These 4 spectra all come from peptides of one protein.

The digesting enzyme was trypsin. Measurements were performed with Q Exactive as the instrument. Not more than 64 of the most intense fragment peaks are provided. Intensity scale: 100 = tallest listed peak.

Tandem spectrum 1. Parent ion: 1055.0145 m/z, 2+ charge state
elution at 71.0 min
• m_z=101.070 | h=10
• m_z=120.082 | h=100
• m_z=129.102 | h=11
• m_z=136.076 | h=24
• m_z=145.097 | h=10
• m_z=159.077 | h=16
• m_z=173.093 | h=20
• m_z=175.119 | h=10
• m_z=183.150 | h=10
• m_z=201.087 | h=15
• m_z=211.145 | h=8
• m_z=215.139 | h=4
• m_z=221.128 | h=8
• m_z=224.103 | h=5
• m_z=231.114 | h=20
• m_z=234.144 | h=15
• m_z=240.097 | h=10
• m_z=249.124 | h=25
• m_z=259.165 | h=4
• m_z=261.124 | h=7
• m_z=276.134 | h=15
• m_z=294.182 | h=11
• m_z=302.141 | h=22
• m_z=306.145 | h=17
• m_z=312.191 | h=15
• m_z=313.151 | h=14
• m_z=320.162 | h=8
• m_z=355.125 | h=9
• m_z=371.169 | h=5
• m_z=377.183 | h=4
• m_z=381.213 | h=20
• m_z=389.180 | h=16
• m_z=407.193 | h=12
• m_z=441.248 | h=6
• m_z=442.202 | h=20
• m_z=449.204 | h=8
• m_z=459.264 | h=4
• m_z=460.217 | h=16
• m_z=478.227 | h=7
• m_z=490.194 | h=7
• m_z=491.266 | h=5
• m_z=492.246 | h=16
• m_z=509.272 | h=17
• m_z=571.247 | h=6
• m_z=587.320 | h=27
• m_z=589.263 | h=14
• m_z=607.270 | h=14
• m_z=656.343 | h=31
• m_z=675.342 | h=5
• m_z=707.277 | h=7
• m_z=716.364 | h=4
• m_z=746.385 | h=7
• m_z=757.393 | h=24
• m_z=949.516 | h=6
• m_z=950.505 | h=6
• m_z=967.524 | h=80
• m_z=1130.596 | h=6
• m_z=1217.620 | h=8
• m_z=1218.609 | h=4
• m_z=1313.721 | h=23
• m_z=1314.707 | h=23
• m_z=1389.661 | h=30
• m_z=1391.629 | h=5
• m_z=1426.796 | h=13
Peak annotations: 234.144 y2 +SK | 381.213 y3 +F | 509.272 y4 +Q | 656.343 y5 +F | 757.393 y6 +T | 967.524 y8 +PL | 1130.596 y9 +Y | 1217.620 y10 +S | 1389.661 y12 +GD | 159.077 b2 +SA | 306.145 b3 +F | 407.193 b4 +T | 478.227 b5 +A | 607.270 b6 +E | 129.102 y1-H2O | 491.266 y4-H2O | 492.246 y4-NH3 | 949.516 y8-H2O | 950.505 y8-NH3 | 389.180 b4-H2O | 460.217 b5-H2O | 589.263 b6-H2O | 145.097 internal TA-CO | 173.093 internal TA | 183.150 internal PL-CO | 201.087 internal AE | 211.145 internal PL | 215.139 internal LT | 221.128 internal FT-CO | 231.114 internal FT-H2O | 249.124 internal FT | 261.124 internal YP | 276.134 internal FQ | 294.182 internal PLT-H2O | 312.191 internal PLT | 320.162 internal AFT | 377.183 internal TFQ | 449.204 internal FTAE | 459.264 internal PLTF | 587.320 internal PLTFQ | 101.070 imm(Q) | 120.082 imm(F) | 136.076 imm(Y)
Ranking:
#1 SAFTAEIGDSYPLTFQFSK (prob. 0.99)

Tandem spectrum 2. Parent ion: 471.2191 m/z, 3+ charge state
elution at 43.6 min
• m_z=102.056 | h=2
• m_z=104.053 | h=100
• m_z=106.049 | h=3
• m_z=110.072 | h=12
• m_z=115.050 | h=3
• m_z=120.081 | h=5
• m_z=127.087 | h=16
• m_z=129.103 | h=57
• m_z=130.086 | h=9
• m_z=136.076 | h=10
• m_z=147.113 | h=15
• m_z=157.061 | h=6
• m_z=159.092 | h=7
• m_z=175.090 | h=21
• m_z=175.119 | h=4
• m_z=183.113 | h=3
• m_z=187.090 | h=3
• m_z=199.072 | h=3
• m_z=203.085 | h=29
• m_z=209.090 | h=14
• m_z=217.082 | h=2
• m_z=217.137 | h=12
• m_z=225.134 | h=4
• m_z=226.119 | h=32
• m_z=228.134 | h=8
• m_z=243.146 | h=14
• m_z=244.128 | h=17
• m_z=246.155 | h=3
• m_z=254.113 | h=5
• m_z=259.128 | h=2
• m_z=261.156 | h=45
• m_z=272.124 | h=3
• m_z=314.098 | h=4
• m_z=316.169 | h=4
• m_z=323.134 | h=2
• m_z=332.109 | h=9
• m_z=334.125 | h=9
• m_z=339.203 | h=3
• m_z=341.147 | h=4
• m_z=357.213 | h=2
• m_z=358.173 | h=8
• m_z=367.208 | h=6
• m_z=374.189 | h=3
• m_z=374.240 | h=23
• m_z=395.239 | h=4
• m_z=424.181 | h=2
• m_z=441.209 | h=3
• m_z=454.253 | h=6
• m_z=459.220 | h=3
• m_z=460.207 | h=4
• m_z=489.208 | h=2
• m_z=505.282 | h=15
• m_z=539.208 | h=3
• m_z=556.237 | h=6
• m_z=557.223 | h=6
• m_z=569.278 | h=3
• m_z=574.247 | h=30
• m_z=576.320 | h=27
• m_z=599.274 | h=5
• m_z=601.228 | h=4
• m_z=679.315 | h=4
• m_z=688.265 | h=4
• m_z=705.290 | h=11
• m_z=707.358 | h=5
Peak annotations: 147.113 y1 +K | 261.156 y2 +N | 374.240 y3 +L | 505.282 y4 +M | 576.320 y5 +A | 707.358 y6 +M | 243.146 b2 +NK | 358.173 b3 +D | 459.220 b4 +T | 574.247 b5 +D | 705.290 b6 +M | 129.103 y1-H2O | 130.086 y1-NH3 | 244.128 y2-NH3 | 357.213 y3-NH3 | 225.134 b2-H2O | 226.119 b2-NH3 | 341.147 b3-NH3 | 441.209 b4-H2O | 556.237 b5-H2O | 557.223 b5-NH3 | 688.265 b6-NH3 | 175.090 internal MA-CO | 199.072 internal DT-H2O | 203.085 internal MA | 217.082 internal DT | 228.134 internal LN | 314.098 internal DTD-H2O | 316.169 internal AML | 332.109 internal DTD | 334.125 internal MMA | 460.207 internal KDTD | 104.053 imm(M)
Ranking:
#1 NKDTDMMAMLNK (prob. 0.99)

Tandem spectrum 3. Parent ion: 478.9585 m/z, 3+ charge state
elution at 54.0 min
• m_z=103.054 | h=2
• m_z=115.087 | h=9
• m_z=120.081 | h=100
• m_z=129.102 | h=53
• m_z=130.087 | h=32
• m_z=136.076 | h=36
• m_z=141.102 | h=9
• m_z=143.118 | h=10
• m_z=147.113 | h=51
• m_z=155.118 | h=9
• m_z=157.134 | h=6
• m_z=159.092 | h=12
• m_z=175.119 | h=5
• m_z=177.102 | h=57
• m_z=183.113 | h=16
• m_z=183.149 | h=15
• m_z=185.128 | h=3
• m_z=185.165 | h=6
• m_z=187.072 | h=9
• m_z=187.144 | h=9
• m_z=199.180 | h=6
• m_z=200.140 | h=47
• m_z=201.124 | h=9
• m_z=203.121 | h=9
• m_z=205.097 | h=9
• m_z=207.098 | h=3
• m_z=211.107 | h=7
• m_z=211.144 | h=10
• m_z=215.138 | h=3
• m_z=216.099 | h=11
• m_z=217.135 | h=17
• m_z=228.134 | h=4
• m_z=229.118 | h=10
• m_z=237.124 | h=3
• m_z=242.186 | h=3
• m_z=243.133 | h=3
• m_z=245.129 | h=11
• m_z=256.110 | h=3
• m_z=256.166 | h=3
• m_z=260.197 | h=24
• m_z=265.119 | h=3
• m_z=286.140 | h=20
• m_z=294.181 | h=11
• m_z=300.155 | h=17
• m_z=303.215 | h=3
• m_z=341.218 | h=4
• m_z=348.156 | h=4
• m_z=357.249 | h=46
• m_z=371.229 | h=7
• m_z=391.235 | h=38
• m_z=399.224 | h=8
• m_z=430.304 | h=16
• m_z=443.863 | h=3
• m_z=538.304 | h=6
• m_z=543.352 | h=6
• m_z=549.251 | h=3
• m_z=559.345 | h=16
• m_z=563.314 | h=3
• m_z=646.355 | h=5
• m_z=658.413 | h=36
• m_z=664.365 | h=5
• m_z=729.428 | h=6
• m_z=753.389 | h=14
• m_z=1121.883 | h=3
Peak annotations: 147.113 y1 +K | 260.197 y2 +I | 187.144 y3²⁺ +L | 430.304 y4 +G | 559.345 y5 +E | 658.413 y6 +V | 200.140 b2 +AK | 563.314 b5 +VTY | 664.365 b6 +T | 129.102 y1-H2O | 130.087 y1-NH3 | 242.186 y2-H2O | 183.113 b2-NH3 | 141.102 b3-H2O²⁺ | 646.355 b6-H2O | 286.140 internal VEG | 300.155 internal EGL | 399.224 internal IVEG | 136.076 imm(Y)
Ranking:
#1 AKVTYTIVEGLIK (prob. 0.99)

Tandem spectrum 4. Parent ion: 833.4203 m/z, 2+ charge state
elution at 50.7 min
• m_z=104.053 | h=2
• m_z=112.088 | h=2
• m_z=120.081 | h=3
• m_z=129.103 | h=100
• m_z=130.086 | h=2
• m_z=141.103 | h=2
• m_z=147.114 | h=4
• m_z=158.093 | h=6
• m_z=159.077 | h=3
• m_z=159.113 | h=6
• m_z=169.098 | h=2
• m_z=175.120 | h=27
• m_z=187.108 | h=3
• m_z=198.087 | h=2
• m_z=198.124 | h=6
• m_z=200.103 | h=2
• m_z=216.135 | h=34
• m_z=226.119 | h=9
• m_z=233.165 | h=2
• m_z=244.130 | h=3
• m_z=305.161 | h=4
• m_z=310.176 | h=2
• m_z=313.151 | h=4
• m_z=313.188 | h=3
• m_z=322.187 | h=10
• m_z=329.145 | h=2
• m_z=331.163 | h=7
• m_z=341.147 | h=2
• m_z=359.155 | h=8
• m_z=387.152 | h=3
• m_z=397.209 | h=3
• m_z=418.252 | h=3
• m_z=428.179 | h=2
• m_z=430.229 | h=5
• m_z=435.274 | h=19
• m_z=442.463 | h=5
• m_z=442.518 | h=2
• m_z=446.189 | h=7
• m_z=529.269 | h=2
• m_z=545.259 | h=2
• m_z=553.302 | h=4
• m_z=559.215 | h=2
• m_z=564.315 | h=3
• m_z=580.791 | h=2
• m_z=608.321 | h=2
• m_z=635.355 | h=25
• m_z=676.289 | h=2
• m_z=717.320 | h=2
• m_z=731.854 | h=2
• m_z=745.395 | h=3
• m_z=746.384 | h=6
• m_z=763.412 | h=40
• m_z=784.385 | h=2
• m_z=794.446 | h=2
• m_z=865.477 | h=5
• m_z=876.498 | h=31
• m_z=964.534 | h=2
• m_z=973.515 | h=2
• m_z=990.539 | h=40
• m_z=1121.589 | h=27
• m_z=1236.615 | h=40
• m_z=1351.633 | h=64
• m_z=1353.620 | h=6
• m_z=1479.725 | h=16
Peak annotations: 175.120 y1 +R | 322.187 y2 +F | 435.274 y3 +L | 564.315 y4 +E | 635.355 y5 +A | 763.412 y6 +Q | 876.498 y7 +L | 990.539 y8 +N | 1121.589 y9 +M | 1236.615 y10 +D | 1351.633 y11 +D | 1479.725 y12 +K | 187.108 b2 +VS | 430.229 b4 +KD | 545.259 b5 +D | 676.289 b6 +M | 158.093 y1-NH3 | 305.161 y2-NH3 | 418.252 y3-NH3 | 745.395 y6-H2O | 746.384 y6-NH3 | 973.515 y8-NH3 | 731.854 y12-NH3²⁺ | 169.098 b2-H2O | 159.113 a2 | 198.124 internal SK-H2O | 200.103 internal QA | 216.135 internal SK | 244.130 internal KD | 313.151 internal SKD-H2O | 313.188 internal LQA | 329.145 internal QAE | 331.163 internal SKD | 359.155 internal KDD | 446.189 internal SKDD | 104.053 imm(M) | 112.088 imm(R-NH3) | 120.081 imm(F)
Ranking:
#1 VSKDDMNLQAELFR (prob. 0.99)

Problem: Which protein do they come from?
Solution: Lipoprotein (FUT82_03745, A0A0B7H1G7, Treponema phagedenis).

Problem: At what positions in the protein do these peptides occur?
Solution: SAFTAEIGDSYPLTFQFSK (44-62), NKDTDMMAMLNK (120-131), VSKDDMNLQAELFR (132-145), AKVTYTIVEGLIK (193-205).

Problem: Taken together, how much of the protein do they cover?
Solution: The peptides cover 58 of the 205 residues, i.e. 28%.